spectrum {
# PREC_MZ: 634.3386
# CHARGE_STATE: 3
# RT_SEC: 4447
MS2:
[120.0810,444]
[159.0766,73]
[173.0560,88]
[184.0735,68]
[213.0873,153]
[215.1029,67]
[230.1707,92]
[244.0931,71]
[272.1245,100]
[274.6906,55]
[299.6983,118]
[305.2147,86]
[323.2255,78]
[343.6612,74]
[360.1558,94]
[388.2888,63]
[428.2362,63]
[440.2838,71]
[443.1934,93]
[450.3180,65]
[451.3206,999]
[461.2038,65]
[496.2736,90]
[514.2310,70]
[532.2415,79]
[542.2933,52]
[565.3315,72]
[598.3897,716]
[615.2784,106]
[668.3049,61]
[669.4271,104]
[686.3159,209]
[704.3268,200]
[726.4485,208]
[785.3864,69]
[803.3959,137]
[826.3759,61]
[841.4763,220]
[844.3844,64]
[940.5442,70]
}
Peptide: SAPDFTATAVVDGAFK(tmtpro)
Est. probability: 90%
Runners-up: none found
Modifications: a TMTpro tag on K16
Molecular formula: C80[13C]7H134N18[15N]2O27
Calculated monoisotopic mass: 1899.9903 Da
Precursor error: +1.9 ppm
Share of listed intensity explained: 67%
Bond coverage: 7 of 15
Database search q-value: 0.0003
Source protein: Peroxiredoxin-2 (Prdx2, Q61171)
Position in protein: 11-26
Taxon: Mus musculus
Measured neutral mass: 1899.994 Da
Residues whose order the peaks leave open: S1-A2, P3-V10
Annotation:
Imm-F 120.0810
b2 159.0766
DG internal 173.0560
PD internal 213.0873
VD internal 215.1029
DGA internal 244.0931
VDG internal 272.1245
y2²⁺ 299.6983
cleaved tag 305.2147
PDF internal 360.1558
y1 451.3206
PDFT internal 461.2038
PDFTA internal 532.2415
y2 598.3897
y3 669.4271
y4 726.4485
y5 841.4763
b9-H2O 844.3844
y6 940.5442

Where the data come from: The sample was prepared from Mus musculus. Sample conditions: material: heart. The digest was prepared with trypsin. Run on Orbitrap Fusion Lumos, fragmented with HCD.